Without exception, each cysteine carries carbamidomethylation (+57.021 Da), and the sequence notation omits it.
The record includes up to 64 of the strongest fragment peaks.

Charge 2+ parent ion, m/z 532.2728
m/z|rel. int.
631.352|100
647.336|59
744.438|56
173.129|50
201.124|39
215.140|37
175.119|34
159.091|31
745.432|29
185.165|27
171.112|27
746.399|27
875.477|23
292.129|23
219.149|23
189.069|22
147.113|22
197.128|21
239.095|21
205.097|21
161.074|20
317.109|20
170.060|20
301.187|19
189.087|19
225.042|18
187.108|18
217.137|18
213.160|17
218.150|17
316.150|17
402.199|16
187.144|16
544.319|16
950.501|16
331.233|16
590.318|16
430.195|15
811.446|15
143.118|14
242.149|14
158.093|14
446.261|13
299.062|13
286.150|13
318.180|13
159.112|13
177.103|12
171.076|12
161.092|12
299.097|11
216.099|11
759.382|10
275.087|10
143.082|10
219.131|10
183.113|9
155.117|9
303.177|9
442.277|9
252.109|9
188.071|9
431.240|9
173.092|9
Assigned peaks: [(631.352, "y(5)+"), (744.438, "y(6)+"), (175.119, "y(1)+"), (875.477, "y(7)+"), (189.069, "b(2)+"), (161.074, "a(2)+"), (544.319, "y(4)+"), (158.093, "y(1)-NH3+"), (286.150, "y(2)-NH3+"), (303.177, "y(2)+"), (431.240, "y(3)+")]
Peptide: GMMLSLQQR
How sure: 99%
PTMs: none
Chemical formula: C43H78N14O13S2
Error: -0.4 ppm
Matched intensity: 24%
Cleavages seen: 7 of 8
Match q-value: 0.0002
Protein match: 6-phosphogluconate phosphatase (MMYC01_203546, A0A175WB32)
Protein's organism: Madurella mycetomatis
Stretches of unproven order: G1-M2

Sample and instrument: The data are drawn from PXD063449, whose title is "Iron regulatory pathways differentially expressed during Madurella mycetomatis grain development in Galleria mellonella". The origin of the sample is Madurella mycetomatis. Recorded for this sample: strain: MM55; material: mycelia; treatment: iron limitation; time: 7 days; medium: iron-deplete yeast nitrogen base with glucose and glutamine, pH 6.5; extract: SDS lysate, FASP tryptic digest. Cleavage enzyme: trypsin. Fragmentation was carried out by HCD, with Q Exactive as the instrument.